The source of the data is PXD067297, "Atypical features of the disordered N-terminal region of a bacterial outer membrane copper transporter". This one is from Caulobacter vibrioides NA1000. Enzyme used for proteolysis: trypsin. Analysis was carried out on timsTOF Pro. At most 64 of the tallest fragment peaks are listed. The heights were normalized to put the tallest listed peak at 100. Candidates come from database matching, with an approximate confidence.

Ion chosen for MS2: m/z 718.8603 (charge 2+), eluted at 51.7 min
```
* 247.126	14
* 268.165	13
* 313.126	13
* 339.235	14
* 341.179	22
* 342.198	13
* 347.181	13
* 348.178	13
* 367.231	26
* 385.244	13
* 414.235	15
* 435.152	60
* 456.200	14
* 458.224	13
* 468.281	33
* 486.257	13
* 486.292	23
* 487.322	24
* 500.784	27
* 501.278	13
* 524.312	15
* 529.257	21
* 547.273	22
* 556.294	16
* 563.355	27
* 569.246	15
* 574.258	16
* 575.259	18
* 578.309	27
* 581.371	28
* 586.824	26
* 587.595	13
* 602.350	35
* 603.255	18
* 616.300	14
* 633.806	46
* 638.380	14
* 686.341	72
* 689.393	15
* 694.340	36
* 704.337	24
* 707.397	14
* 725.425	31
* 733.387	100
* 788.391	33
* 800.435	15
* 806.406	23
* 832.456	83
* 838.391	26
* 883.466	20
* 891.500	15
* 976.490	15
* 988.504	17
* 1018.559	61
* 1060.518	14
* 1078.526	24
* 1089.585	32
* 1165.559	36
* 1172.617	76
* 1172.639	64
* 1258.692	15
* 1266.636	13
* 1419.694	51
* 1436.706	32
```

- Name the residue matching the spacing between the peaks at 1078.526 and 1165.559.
  The residue matching the gap of 87.033 is serine (S), residue mass 87.032.

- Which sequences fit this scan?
  GLTSDMVMDILNK
Confidence in the match: 99%

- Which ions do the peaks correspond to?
  733.387 -> y6, 832.456 -> y7, 435.152 -> internal TSDM, 633.806 -> y11(2+), 1165.559 -> y10, 602.350 -> y5, 1436.706 -> prec, 487.322 -> y4, 1078.526 -> y9, 341.179 -> b4-18, 1060.518 -> y9-18